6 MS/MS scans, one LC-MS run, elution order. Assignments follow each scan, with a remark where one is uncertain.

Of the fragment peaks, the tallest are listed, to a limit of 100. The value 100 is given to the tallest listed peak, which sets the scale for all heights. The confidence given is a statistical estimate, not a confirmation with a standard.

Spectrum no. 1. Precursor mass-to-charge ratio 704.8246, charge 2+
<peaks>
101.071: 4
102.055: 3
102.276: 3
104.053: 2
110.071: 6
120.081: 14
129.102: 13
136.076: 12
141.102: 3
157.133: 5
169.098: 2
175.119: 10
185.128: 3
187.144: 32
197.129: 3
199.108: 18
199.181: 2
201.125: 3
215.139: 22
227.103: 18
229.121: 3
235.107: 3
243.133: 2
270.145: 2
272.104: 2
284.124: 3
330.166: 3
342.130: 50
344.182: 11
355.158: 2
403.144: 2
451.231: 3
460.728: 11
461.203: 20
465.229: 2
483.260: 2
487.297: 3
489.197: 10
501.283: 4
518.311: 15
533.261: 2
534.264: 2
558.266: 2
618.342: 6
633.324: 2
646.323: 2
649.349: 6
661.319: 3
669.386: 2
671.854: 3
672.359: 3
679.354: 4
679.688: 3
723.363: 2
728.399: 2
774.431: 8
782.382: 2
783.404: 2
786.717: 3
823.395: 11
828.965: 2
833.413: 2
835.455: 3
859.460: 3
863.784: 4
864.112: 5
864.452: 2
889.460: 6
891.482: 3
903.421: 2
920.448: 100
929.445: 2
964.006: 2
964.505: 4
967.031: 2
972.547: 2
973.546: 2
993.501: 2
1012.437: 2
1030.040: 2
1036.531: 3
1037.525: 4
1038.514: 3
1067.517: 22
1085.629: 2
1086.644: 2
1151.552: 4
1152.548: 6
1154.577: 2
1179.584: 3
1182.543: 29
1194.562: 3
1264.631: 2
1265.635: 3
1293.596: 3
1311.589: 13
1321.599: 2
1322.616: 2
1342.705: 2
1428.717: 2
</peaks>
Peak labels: no ion series assigned
Putative peptide: no peptide assigned
Seems to contain ions of: TLEIPADAKGNQFYLDFDGVMSRPK/4 at m/z 703.86, with b2 215.14, b3 344.18, y4 487.30, y5 618.34, y7 774.43, y8 889.46, y9 1036.53, y10 1151.55, y11 1264.63

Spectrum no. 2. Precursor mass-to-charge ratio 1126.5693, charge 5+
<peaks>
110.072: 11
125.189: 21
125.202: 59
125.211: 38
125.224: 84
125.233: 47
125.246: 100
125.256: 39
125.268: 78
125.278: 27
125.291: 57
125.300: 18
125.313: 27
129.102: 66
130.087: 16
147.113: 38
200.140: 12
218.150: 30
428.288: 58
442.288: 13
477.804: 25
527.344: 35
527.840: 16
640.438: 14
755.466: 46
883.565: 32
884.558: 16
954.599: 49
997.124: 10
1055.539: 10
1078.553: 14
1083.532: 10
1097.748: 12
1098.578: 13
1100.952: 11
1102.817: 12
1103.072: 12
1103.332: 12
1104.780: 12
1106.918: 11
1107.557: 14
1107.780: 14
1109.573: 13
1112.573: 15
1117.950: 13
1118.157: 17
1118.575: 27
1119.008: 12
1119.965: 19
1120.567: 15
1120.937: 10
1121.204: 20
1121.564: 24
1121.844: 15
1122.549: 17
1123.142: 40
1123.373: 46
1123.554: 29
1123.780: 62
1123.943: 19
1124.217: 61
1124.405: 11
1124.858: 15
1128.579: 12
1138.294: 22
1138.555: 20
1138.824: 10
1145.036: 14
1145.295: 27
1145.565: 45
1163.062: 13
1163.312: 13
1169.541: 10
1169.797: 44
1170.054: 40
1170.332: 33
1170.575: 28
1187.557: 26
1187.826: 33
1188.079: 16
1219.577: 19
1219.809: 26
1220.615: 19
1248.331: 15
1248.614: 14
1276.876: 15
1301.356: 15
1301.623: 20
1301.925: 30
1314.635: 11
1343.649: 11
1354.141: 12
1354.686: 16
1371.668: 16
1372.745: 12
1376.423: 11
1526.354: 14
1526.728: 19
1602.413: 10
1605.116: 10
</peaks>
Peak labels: no ion series assigned
Putative peptide: no confident match

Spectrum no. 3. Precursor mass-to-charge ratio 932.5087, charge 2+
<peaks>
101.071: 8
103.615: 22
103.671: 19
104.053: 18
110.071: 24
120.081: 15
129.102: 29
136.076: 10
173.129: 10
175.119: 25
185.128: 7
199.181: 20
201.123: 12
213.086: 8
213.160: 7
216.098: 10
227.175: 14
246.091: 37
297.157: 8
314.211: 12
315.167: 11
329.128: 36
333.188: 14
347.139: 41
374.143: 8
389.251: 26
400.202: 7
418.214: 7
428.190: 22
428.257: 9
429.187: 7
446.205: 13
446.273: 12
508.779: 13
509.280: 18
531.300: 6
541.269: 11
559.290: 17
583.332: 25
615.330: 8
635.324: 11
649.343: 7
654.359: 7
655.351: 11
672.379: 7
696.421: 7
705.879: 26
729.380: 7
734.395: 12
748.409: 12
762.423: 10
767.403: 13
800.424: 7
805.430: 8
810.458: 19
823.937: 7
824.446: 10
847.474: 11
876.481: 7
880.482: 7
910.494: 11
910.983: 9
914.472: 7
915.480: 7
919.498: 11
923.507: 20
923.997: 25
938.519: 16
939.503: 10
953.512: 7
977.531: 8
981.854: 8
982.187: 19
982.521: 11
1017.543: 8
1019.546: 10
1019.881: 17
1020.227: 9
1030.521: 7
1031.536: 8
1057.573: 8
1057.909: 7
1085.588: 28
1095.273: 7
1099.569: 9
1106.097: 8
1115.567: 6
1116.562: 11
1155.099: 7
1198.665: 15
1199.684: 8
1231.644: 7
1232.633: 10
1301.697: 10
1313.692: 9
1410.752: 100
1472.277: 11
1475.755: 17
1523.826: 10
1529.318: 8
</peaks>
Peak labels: no ion series assigned
Putative peptide: unidentified

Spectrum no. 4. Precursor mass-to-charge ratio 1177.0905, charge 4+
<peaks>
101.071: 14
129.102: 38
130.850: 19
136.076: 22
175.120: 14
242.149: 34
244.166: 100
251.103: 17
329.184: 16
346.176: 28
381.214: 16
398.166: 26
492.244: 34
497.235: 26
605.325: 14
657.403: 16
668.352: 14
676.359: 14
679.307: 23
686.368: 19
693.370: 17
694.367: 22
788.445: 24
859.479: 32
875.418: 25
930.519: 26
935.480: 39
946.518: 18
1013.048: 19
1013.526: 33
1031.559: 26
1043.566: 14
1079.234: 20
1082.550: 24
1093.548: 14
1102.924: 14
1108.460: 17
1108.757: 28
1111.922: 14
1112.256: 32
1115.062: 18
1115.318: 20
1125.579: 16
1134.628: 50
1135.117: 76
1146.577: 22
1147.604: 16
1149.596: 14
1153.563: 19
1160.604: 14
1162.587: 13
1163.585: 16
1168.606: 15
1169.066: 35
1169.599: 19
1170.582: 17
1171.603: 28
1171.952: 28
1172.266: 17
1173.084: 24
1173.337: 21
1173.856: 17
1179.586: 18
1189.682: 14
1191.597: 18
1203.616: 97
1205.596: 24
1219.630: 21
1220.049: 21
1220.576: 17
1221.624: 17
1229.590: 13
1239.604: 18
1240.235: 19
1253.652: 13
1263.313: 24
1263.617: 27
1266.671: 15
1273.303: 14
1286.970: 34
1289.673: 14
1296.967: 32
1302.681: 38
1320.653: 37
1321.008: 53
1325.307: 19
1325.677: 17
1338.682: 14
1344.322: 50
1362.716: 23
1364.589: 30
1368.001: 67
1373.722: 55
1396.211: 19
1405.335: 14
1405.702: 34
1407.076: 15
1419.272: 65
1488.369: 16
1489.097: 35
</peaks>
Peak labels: no ion series assigned
Putative peptide: no peptide assigned

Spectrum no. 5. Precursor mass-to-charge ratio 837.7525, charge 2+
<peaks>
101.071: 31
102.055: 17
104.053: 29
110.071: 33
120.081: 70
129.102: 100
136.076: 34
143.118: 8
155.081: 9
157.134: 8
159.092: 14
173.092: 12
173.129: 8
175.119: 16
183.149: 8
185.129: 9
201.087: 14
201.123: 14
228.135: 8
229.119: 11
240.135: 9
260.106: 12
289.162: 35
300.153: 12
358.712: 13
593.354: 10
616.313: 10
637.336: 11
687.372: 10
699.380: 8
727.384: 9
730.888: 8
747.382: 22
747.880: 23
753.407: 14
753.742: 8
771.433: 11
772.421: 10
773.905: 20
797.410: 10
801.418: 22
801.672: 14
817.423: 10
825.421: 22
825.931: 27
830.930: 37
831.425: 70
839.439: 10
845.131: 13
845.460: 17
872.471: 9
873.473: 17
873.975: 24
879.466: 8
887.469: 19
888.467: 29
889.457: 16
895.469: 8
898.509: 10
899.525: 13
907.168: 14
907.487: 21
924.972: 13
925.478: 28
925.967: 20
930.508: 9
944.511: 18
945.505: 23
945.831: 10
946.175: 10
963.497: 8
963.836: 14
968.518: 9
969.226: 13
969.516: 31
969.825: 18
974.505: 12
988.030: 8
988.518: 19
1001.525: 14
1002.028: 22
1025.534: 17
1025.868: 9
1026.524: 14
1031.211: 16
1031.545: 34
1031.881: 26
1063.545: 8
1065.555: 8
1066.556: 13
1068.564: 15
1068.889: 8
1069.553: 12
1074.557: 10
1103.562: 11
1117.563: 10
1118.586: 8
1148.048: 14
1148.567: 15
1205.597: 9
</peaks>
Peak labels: no ion series assigned
Putative peptide: no reliable match

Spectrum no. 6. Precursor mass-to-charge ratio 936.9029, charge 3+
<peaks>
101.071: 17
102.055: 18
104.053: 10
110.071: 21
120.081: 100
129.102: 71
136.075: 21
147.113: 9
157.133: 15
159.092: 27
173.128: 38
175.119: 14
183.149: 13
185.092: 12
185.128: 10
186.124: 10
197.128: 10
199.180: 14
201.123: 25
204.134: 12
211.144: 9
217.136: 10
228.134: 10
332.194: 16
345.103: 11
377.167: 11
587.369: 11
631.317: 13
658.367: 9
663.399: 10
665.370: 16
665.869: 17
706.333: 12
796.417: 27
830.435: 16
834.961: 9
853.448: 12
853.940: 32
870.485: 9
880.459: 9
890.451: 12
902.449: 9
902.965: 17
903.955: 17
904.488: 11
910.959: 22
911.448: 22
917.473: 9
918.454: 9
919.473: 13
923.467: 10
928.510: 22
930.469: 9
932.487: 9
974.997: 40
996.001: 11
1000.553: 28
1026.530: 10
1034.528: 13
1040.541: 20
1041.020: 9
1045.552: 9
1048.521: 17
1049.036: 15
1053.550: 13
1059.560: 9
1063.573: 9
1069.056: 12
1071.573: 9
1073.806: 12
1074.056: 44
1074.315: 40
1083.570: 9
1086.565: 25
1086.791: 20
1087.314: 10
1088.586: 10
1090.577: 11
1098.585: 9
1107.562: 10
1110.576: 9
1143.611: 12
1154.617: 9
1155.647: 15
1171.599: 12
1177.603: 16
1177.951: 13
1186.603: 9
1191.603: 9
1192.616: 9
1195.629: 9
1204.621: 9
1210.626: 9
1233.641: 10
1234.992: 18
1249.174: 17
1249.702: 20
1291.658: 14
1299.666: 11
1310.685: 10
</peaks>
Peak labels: no ion series assigned
Putative peptide: unidentified

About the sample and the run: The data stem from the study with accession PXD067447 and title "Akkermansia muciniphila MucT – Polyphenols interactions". Taxonomy: Akkermansia muciniphila ATCC BAA-835. Protease: trypsin. The measurements used Orbitrap Exploris 480 as the mass spectrometer and HCD for fragmentation.